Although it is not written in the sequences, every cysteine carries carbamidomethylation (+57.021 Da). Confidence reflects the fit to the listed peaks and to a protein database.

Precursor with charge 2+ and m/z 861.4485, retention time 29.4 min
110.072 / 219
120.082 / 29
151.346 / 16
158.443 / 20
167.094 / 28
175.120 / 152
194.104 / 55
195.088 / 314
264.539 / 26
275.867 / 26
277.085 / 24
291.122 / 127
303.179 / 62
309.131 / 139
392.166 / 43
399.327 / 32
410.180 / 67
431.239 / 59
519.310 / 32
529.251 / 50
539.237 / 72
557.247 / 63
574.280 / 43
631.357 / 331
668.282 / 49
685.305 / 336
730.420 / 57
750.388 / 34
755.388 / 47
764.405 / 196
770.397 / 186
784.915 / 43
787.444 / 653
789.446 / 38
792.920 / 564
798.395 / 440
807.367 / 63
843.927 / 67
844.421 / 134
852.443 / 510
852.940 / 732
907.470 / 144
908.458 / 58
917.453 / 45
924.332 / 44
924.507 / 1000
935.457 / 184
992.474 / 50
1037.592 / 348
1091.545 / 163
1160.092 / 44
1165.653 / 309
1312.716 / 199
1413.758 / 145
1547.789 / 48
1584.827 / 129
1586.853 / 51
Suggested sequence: HGNTFQIHGVSLQQR (99%)
PTMs: none
Elemental formula: C74H116N26O22
Theoretical neutral mass: 1720.8757 Da
Precursor mass error: +3.9 ppm
Share of listed intensity explained: 90%
Cleavages seen: 13 of 14
Protein match: Protein mono-ADP-ribosyltransferase PARP11 (PARP11, Q9NR21)
Species: Homo sapiens
Residues whose order the peaks leave open: S11-L12
Explained peaks:
- immonium H, 110.072
- immonium F, 120.082
- a2, 167.094
- y1, 175.120
- b2, 195.088
- b3-H2O, 291.122
- y2, 303.179
- b3, 309.131
- b4-H2O, 392.166
- b4, 410.180
- y3, 431.239
- a5, 529.251
- b5-H2O, 539.237
- b5, 557.247
- y5, 631.357
- b6-NH3, 668.282
- b6, 685.305
- y6, 730.420
- y13^2+, 764.405
- a7, 770.397
- y7, 787.444
- y14^2+, 792.920
- b7, 798.395
- parent-H2O^2+, 852.443
- parent-NH3^2+, 852.940
- y8-NH3, 907.470
- b8-H2O, 917.453
- y8, 924.507
- b8, 935.457
- b9, 992.474
- y9, 1037.592
- b10, 1091.545
- y10, 1165.653
- y11, 1312.716
- y12, 1413.758
- b14, 1547.789
- y14, 1584.827

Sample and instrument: In terms of species, the sample is from Homo sapiens. Peptides were produced with trypsin as the protease. Fragmentation = HCD.